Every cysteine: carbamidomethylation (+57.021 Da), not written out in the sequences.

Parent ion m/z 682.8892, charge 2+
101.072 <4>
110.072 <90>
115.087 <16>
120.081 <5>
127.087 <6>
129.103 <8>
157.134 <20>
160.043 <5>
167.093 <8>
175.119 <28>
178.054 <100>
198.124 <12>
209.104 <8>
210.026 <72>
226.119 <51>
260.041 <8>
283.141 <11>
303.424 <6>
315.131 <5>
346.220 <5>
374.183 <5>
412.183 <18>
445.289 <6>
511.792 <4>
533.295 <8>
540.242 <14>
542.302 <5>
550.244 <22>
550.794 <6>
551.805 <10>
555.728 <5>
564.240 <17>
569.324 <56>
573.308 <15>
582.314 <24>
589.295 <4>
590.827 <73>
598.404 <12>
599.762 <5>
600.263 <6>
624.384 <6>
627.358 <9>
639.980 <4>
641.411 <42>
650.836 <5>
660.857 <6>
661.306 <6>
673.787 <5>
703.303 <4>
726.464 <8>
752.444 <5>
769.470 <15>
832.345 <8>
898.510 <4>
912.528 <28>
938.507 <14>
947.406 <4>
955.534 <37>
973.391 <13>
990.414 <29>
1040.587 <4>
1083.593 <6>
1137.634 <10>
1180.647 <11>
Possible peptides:
1. AIPQGEQPVVK(carb)R (prob. 0.90)
PTMs: carbamylation on K11
Elemental formula: C59H101N19O18
Error: +4.9 ppm
Share of listed intensity explained: 34%
Backbone bonds with an ion: 9 of 11
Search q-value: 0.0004
From protein: Polymer-forming cytoskeletal protein (NITINOP_0899, A0A0S4KW76)
Residues: 150-161
Protein's organism: Candidatus Nitrospira
Precursor neutral mass: 1363.764 Da
Order taken from the database: A1-I2, P8-V9
Ion assignments: 101.072 immonium Q; 157.134 a2; 175.119 y1; 283.141 int. PQG; 315.131 int. QGE; 346.220 y2; 412.183 int. PQGE; 445.289 y3; 533.295 y9-18^2; 540.242 int. PQGEQ; 542.302 y9^2; 582.314 y10-17^2; 590.827 y10^2; 624.384 y5-17; 641.411 y5; 752.444 y6-17; 769.470 y6; 898.510 y7; 938.507 y8-17; 955.534 y8; 1083.593 y9; 1180.647 y10

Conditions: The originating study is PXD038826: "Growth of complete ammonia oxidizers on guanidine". The sample material stems from Candidatus Nitrospira inopinata. Protease for the digest: trypsin. Fragmentation was carried out by HCD, with Q Exactive HF as the instrument.